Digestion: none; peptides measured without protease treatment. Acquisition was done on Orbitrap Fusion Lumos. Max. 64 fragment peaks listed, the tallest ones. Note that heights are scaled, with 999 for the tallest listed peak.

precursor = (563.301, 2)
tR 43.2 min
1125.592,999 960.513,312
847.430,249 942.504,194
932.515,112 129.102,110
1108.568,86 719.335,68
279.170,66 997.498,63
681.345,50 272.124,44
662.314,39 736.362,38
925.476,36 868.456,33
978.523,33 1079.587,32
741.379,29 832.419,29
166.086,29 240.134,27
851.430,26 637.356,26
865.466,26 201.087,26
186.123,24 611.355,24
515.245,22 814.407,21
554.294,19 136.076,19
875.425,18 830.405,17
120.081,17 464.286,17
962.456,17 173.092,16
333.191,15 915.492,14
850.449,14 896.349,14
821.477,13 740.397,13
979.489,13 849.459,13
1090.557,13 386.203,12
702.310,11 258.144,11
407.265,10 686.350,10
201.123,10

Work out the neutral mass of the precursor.
1124.587 Da. Working: subtract the proton mass 1.00728 from the m/z, then multiply by 2.

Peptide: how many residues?
9 residues long.

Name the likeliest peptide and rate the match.
- KEQEFGKLF (confidence 99%)

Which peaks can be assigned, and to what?
1125.592 prec; 960.513 b8; 847.430 b7; 942.504 b8-H2O; 932.515 a8; 719.335 b6; 279.170 y2; 997.498 y8; 662.314 b5; 868.456 y7; 166.086 y1; 240.134 b2-H2O; 851.430 y7-NH3; 186.123 GK internal; 611.355 y5; 515.245 b4; 554.294 prec-H2O²⁺; 830.405 b7-NH3; 120.081 immonium F; 464.286 y4; 333.191 FGK internal; 850.449 y7-H2O; 740.397 y6; 979.489 y8-H2O; 386.203 b3; 702.310 b6-NH3; 258.144 b2; 407.265 y3

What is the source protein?
Protein MEMO1 (MEMO1, Q9Y316), residues 165 to 173.

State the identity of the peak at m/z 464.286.
Peak m/z 464.286 -> y4: the last 4 residues (GKLF), charge 1+.

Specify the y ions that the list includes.
y1, y2, y3, y4, y5, y6, y7 and y8.

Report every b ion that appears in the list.
b2, b3, b4, b5, b6, b7 and b8.